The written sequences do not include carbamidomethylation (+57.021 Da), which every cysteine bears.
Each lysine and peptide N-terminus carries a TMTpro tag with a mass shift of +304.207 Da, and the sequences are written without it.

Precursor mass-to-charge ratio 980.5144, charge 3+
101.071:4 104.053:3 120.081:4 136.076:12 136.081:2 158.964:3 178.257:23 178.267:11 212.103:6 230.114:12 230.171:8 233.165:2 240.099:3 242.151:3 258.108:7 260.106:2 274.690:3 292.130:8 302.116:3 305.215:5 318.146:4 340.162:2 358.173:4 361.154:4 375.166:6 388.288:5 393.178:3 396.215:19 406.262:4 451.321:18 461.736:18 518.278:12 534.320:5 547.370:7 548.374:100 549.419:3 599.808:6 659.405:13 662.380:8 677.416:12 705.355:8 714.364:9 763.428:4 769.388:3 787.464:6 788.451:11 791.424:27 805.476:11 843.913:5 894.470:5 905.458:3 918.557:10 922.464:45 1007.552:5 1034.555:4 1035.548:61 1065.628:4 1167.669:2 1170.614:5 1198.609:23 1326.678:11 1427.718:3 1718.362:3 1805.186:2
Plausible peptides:
1. TQQEMLYQTQMSTFIQEPK | 0.99
Theoretical neutral mass: 2938.5066 Da
Error: +5.0 ppm
Matched intensity: 74%
Bonds covered: 15 of 18
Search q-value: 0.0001
Organism: Mus musculus
Neutral mass: 2938.521 Da
Residues the ladder does not order: Q10-T13
Marked peaks:
101.071 4 immonium Q
104.053 3 immonium M
120.081 4 immonium F
136.076 12 immonium Y
136.081 2 ?
158.964 3 ?
178.257 23 ?
178.267 11 ?
212.103 6 internal QT-18
230.114 12 internal QT
230.171 8 ?
233.165 2 ?
240.099 3 internal QE-18
242.151 3 internal IQ
258.108 7 internal QE
260.106 2 internal QM
274.690 3 y2^2
292.130 8 internal YQ
302.116 3 ?
305.215 5 intact tag
318.146 4 ?
340.162 2 internal QTQ-18
358.173 4 internal QTQ
361.154 4 internal TQM
375.166 6 internal YQT-18
388.288 5 ?
393.178 3 internal YQT
396.215 19 ?
406.262 4 b1
451.321 18 y1
461.736 18 ?
518.278 12 ?
534.320 5 b2
547.370 7 ?
548.374 100 y2
549.419 3 ?
599.808 6 ?
659.405 13 y3-18
662.380 8 b3
677.416 12 y3
705.355 8 ?
714.364 9 ?
763.428 4 a4
769.388 3 ?
787.464 6 y4-18
788.451 11 y4-17
791.424 27 b4
805.476 11 y4
843.913 5 ?
894.470 5 a5
905.458 3 ?
918.557 10 y5
922.464 45 b5
1007.552 5 a6
1034.555 4 ?
1035.548 61 b6
1065.628 4 y6
1167.669 2 ?
1170.614 5 a7
1198.609 23 b7
1326.678 11 b8
1427.718 3 b9
1718.362 3 ?
1805.186 2 ?

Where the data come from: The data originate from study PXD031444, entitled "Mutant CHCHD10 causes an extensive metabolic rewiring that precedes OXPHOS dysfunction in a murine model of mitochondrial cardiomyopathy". The sample material stems from Mus musculus. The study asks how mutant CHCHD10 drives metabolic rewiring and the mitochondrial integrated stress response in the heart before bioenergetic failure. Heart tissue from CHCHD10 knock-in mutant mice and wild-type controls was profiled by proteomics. Enzyme: trypsin. The measurements used Orbitrap Fusion Lumos as the mass spectrometer and HCD for fragmentation.